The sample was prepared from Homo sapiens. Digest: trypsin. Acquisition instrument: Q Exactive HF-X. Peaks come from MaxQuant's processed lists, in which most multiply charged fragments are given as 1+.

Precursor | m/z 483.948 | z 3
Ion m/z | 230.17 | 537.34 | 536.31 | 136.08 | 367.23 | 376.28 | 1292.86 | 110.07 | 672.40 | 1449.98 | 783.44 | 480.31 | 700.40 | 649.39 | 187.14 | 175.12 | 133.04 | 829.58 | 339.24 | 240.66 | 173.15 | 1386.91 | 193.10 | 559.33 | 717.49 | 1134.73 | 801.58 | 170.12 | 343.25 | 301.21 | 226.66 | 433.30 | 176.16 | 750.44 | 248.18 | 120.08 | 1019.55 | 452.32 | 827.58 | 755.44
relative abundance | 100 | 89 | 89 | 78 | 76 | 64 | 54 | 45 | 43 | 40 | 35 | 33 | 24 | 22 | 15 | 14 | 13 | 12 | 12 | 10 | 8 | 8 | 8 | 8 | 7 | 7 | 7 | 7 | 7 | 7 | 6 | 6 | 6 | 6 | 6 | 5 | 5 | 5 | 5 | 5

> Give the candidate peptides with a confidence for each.
#1 (+229.16)-HLGYTLC(+57.02)K(+229.16) [99%]

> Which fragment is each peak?
376.28 [y1]; 536.31 [y2]; 649.39 [y3]; 750.44 [y4]; 367.23 [b1]; 480.31 [b2]; 240.66 [b2++]; 537.34 [b3]; 700.40 [b4]; 783.44 [b5-H2O]; 339.24 [a1]; 452.32 [a2]; 672.40 [a4]; 110.07 [immonium H]; 133.04 [immonium C(cam)]; 136.08 [immonium Y]; 230.17 [intact tag]

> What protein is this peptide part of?
E3 ubiquitin-protein ligase HUWE1 (HUWE1, Q7Z6Z7), residues 3629 to 3636.

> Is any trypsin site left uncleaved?
No.

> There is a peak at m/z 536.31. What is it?
m/z 536.31 = y2; the last 2 residues (CK), charge 1+.

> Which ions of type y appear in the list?
y1, y2, y3 and y4.